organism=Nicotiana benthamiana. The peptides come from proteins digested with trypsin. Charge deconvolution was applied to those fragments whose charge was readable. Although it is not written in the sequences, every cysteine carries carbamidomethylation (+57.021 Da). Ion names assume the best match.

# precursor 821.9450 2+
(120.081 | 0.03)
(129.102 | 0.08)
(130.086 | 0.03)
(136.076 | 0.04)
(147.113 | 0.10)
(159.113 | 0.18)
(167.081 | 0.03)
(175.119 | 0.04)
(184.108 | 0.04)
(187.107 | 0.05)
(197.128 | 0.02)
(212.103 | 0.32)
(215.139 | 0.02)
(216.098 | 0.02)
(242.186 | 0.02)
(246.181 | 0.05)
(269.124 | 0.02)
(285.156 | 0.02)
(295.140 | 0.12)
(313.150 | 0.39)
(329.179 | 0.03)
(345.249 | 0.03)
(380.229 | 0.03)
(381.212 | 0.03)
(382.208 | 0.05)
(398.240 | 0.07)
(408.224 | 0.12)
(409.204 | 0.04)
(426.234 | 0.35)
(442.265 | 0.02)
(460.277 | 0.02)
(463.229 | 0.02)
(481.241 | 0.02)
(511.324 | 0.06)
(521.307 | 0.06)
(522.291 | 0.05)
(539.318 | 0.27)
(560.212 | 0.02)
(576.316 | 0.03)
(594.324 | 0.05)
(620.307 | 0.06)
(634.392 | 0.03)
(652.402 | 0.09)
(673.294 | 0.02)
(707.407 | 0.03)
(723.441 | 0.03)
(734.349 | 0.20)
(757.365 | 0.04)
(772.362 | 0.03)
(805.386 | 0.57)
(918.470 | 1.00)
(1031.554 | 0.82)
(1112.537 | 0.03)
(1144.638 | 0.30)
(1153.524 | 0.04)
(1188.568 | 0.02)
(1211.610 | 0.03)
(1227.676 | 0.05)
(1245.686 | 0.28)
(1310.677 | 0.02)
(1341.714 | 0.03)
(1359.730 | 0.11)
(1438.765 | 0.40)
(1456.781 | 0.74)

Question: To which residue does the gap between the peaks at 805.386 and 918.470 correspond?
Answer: Between the peaks lies a gap of 113.084, matching leucine or isoleucine (L/I), for which the residue mass is 113.084.

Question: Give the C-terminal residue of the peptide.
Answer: Lysine (K).

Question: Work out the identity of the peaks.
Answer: y1 (147.113), y2 (246.181), y3 (345.249), y4 (460.277), y5 (620.307), y6 (734.349), y7 (805.386), y8 (918.470), y9 (1031.554), y10 (1144.638), y11 (1245.686), y12 (1359.730), y13 (1456.781), b2 (187.107), y1-18 (129.102), y1-17 (130.086), y4-18 (442.265), y11-18 (1227.676), y12-18 (1341.714), y13-18 (1438.765), b5-18 (481.241), b6-18 (594.324), b7-18 (707.407), a2 (159.113), int. PN-28 (184.108), int. VP (197.128), int. PN (212.103), int. TL (215.139), int. NT (216.098), int. PNT-18 (295.140), int. PNT (313.150), int. NTL (329.179), int. PNTL (426.234), int. PNTLI (539.318), int. PNTLII (652.402)

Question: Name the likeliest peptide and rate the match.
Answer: SVPNTLIIANCDVVK 0.99